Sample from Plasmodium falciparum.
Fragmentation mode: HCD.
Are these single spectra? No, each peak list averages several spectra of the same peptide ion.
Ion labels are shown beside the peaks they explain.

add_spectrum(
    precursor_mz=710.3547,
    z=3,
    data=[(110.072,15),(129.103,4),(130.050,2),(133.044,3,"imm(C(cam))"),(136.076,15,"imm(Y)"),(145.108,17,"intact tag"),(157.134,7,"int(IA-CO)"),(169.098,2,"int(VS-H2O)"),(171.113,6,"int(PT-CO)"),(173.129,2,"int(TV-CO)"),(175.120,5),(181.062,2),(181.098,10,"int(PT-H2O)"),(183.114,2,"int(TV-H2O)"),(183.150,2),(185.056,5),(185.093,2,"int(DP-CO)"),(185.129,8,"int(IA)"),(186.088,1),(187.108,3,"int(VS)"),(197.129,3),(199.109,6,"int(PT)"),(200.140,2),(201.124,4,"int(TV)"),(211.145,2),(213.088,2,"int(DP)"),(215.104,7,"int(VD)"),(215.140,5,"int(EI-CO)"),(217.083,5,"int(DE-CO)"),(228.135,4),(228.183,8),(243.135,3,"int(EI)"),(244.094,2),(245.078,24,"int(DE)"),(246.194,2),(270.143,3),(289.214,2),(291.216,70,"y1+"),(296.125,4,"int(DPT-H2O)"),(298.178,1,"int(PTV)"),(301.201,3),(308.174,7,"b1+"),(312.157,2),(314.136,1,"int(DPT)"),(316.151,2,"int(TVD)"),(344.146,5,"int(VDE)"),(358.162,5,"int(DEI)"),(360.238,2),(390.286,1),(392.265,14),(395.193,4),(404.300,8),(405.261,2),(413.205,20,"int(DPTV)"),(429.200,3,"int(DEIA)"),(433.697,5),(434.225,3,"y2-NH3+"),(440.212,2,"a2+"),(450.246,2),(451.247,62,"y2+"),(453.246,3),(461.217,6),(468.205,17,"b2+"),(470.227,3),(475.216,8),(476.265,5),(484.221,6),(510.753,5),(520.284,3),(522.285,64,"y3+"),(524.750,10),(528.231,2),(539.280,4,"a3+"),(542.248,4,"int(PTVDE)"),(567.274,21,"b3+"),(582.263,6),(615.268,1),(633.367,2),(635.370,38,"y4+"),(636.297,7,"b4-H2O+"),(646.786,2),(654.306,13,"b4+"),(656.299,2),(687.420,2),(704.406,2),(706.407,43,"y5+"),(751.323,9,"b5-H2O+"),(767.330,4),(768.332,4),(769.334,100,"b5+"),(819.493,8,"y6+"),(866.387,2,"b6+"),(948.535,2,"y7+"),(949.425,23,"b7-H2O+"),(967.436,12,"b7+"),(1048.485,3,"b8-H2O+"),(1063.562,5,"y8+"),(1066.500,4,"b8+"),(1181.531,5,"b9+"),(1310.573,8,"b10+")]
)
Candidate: [iTRAQ4plex]-YC[Carbamidomethyl]VSDPTVDEIALAC[Carbamidomethyl]K[iTRAQ4plex] - confident, 99%
Residues whose order the peaks leave open: none